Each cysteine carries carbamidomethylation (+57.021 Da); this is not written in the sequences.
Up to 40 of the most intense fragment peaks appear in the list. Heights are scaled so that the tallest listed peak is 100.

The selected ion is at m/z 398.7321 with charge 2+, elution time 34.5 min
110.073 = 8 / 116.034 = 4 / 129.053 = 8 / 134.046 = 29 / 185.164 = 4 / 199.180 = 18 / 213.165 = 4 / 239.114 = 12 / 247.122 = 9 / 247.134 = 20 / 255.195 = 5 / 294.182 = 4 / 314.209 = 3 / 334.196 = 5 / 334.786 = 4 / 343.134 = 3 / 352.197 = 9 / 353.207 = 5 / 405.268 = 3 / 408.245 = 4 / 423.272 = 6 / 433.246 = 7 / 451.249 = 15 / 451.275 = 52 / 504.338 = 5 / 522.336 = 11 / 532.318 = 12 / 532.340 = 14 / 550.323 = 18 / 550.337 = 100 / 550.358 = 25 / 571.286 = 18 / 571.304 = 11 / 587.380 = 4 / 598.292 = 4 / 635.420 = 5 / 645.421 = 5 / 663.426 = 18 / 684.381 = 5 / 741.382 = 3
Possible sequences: {"HTLVVLD": "high, 95%"}
PTMs: none
Chemical formula: C36H61N9O11
Calculated monoisotopic mass: 795.4491 Da
Precursor mass error: +0.7 ppm
From protein: Protein-glutamine gamma-glutamyltransferase 4 (TGM4, Q3I1X4)
Residues: 73-79
Protein's organism: Pongo pygmaeus
Measured neutral mass: 795.450 Da
Termini: one end was not made by the enzyme
Explained peaks: 550.337 is b5, 451.275 is b4, 134.046 is y1, 247.134 is y2, 663.426 is b6, 239.114 is b2, 532.318 is b5-H2O, 352.197 is b3, 110.073 is imm H, 423.272 is a4, 645.421 is b6-H2O, 116.034 is y1-H2O, 314.209 is int(TLV)

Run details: The study covers Pan troglodytes and Pongo pygmaeus. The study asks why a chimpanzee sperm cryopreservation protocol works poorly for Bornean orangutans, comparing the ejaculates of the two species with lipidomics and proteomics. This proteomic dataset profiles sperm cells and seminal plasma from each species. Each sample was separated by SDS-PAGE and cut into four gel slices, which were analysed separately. Recorded for this sample: material: seminal plasma. The proteins had been digested by trypsin. The mass spectrometer used for acquisition was Orbitrap Fusion.